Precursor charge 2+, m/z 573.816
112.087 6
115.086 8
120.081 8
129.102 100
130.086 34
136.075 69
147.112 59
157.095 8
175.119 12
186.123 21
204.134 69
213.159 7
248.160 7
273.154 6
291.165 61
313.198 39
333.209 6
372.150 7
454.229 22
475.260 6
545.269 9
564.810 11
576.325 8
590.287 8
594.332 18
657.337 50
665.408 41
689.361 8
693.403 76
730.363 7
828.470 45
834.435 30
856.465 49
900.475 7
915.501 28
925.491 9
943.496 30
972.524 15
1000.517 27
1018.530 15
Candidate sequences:
- GVRPPSVYSGK [very strong, 99%]
Mods: none; Elemental formula: C51H83N15O15; Intensity explained: 84%; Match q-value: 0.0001; Observed mass: 1145.617 Da; Order not fixed by the main ion series: G1-V2, P4-S6
Peak identities: [(112.087, "imm R-NH3"), (129.102, "a2"), (130.086, "y1-NH3"), (136.075, "imm Y"), (147.112, "y1"), (157.095, "b2"), (186.123, "y2-H2O"), (204.134, "y2"), (273.154, "y3-H2O"), (291.165, "y3"), (313.198, "b3"), (454.229, "y4"), (564.810, "prec-H2O^2"), (576.325, "b6-H2O"), (594.332, "b6"), (665.408, "a7"), (693.403, "b7"), (828.470, "a8"), (834.435, "y8"), (856.465, "b8"), (915.501, "a9"), (925.491, "b9-H2O"), (943.496, "b9"), (972.524, "y9-H2O"), (1000.517, "b10")]

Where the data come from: Proteolysis: trypsin. The measurements used Orbitrap Exploris 480 as the mass spectrometer and HCD for fragmentation.